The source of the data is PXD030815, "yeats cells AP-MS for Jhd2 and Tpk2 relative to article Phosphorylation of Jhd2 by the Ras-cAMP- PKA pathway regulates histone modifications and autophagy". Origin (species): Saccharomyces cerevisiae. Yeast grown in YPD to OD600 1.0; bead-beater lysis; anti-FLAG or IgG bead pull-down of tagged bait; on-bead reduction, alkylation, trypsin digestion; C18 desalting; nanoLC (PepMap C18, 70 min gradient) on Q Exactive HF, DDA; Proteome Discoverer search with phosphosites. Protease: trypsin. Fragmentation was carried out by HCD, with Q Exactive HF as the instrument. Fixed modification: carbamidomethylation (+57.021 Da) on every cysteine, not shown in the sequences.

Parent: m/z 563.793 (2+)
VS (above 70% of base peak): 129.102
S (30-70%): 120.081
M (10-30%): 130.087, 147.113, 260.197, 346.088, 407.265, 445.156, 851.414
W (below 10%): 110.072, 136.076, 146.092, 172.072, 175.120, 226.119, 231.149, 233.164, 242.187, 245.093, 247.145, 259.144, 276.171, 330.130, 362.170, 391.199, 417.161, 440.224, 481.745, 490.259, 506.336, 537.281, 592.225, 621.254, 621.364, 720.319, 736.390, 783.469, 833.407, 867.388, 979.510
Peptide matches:
- FKDDDVFLK 99%
Modifications: none
Chemical formula: C53H79N11O16
Backbone bonds with an ion: 8 of 8
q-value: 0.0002
Labelled peaks: 120.081: immonium F | 129.102: y1-H2O | 130.087: y1-NH3 | 147.113: y1 | 242.187: y2-H2O | 247.145: internal VF | 259.144: b2-NH3 | 260.197: y2 | 276.171: b2 | 330.130: internal DDV | 346.088: internal DDD | 362.170: internal DVF | 391.199: b3 | 407.265: y3 | 445.156: internal DDDV | 481.745: y8-NH3^2+ | 490.259: y8^2+ | 506.336: y4 | 621.254: b5 | 621.364: y5 | 720.319: b6 | 736.390: y6 | 833.407: y7-H2O | 851.414: y7 | 867.388: b7 | 979.510: y8